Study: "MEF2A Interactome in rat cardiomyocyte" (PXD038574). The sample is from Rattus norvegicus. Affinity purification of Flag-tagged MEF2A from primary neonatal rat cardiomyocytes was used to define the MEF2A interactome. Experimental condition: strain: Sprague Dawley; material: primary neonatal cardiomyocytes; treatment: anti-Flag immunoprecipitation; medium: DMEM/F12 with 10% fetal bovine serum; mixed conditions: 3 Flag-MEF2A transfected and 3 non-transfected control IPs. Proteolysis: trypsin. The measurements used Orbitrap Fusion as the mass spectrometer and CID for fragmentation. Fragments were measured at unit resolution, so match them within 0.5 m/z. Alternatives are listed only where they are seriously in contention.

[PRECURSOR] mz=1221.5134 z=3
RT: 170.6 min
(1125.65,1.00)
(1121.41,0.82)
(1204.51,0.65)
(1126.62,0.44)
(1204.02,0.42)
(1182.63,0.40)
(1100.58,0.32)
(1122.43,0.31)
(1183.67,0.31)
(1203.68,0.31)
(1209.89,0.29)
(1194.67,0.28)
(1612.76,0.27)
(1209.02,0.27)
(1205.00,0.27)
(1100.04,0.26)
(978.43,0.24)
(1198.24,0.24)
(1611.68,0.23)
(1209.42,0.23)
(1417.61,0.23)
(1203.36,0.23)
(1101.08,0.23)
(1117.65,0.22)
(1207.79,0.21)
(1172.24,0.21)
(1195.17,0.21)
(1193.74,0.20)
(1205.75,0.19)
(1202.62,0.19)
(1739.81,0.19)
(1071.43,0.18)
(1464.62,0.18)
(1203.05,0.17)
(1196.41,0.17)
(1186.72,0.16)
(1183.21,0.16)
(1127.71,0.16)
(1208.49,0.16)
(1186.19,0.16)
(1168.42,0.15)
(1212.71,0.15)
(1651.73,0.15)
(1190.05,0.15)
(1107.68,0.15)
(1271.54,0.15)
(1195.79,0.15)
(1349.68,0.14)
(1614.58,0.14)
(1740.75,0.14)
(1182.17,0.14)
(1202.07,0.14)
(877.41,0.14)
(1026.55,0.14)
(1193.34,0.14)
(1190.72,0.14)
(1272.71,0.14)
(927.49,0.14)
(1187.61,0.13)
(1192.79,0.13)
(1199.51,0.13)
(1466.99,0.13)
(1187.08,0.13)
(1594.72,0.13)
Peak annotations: b5+ at 877.41 | b16++ at 1026.55 | b17++ at 1100.04 | y10+ at 1121.41 | y10+ isotope at 1122.43 | b7+ at 1125.65 | b7+ isotope at 1126.62 | b8+ at 1182.63 | b20++ at 1271.54 | y12+ at 1349.68 | y13+ at 1464.62 | b26++ at 1594.72 | y14+ at 1611.68 | y14+ isotope at 1612.76 | y15+ at 1739.81 | y15+ isotope at 1740.75
Call: (+304.21)-INETDTFGPGDDDEIQFDDIGDDDEDIDDI (prob. 90%)
Formula: C146[13C]7H224N35[15N]O68 | Bond coverage: 9 of 29 | Protein match: Eukaryotic translation initiation factor 1A (Eif1a, Q6VV72) | Residues: 115-144 | Observed mass: 3661.518 Da | Stretches of unproven order: I1-D5, T6-F7, P9-I15, D19-I20, G21-D26, I27-I30